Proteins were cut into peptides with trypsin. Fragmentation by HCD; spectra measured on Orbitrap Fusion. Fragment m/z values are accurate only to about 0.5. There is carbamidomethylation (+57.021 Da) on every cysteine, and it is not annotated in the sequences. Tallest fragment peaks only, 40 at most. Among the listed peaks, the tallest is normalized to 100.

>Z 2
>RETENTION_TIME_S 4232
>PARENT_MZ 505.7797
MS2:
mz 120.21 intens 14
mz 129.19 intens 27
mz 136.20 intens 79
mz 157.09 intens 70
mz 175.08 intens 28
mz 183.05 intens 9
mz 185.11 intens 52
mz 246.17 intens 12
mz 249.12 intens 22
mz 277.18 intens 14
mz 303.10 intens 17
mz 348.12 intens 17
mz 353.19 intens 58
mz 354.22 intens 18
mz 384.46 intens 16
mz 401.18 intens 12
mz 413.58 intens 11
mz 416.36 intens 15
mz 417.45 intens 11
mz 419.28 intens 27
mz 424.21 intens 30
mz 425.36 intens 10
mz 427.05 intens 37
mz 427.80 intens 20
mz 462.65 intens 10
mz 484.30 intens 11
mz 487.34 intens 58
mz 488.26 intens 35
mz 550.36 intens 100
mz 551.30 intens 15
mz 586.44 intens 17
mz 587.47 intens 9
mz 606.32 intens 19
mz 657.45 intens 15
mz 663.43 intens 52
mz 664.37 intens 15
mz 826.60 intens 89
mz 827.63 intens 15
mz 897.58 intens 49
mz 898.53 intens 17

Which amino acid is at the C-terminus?
Arginine (R)

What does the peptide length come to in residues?
8 amino acid residues.

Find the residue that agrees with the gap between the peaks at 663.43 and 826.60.
Here the gap is 163.17, a match for tyrosine (Y) with its residue mass of 163.06.

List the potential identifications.
IAYLMLMR, almost certain, 99%

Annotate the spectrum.
immonium Y 136.20, a2 157.09, y1 175.08, b2 185.11, b3 348.12, y3-18 401.18, y3 419.28, y4 550.36, y4 M+1 551.30, y5 663.43, y5 M+1 664.37, y6 826.60, y6 M+1 827.63, y7 897.58, y7 M+1 898.53

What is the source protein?
MOSC domain-containing protein (KEC54_13175, A0AAX3WLF3), residues 62 to 69 (not unique: other genes encoding it, 2).

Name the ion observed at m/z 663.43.
m/z 663.43 represents y5, namely the last 5 residues (LMLMR), charge 1+.

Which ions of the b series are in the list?
b2 and b3.